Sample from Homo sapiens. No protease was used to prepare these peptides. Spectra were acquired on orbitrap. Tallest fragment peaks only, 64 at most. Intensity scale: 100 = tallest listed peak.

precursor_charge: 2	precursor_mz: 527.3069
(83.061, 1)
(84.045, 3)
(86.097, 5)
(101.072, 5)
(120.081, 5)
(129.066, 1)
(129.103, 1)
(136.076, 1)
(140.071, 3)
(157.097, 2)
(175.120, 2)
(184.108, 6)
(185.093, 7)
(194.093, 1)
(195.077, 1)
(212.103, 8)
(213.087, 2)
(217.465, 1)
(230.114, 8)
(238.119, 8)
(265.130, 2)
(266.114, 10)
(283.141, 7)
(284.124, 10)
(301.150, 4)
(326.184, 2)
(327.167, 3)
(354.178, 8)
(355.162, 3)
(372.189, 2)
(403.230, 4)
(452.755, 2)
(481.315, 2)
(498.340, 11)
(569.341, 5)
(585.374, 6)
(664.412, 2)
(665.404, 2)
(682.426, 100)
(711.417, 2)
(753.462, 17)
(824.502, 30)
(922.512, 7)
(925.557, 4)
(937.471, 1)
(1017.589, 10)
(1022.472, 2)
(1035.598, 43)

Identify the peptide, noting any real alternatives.
QTAAPSPLRL
Posterior probability: 0.99
Next best: nothing close

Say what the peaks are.
Q-17 immonium 84.045, L/I immonium 86.097, a1 101.072, int PS-28 157.097, int PS 185.093, b2-18 212.103, b2-17 213.087, b2 230.114, b3-18 283.141, b3-17 284.124, b3 301.150, int AAPS 327.167, b4-18 354.178, b4-17 355.162, b4 372.189, b9-18(2+) 452.755, y4-17 481.315, y4 498.340, y5 585.374, y6-18 664.412, y6-17 665.404, y6 682.426, y7 753.462, y8 824.502, b9 922.512, y9 925.557

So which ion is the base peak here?
Peak at m/z 682.426, assigned y6: the last 6 residues (PSPLRL), charge 1+.